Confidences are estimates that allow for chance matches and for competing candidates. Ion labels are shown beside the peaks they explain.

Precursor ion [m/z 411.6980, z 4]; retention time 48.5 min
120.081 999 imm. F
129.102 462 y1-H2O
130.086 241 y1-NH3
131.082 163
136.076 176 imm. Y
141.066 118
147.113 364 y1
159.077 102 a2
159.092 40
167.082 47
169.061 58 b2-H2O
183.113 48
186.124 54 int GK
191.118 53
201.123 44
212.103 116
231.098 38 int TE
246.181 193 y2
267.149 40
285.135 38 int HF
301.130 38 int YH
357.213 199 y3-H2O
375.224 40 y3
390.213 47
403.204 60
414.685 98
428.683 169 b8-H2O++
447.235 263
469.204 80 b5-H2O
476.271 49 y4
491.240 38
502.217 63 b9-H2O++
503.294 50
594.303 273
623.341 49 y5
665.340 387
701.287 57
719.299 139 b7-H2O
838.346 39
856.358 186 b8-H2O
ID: EGGKDSYHFFTEVK
Posterior probability: 90%
Calculated monoisotopic mass: 1642.7627 Da
Taxon: Dicentrarchus labrax
Neutral mass: 1642.763 Da
Order taken from the database: E1-F9

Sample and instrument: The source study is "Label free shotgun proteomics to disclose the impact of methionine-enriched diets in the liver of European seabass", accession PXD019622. Sample from Dicentrarchus labrax. The protease here was trypsin. The instrument used was Q Exactive.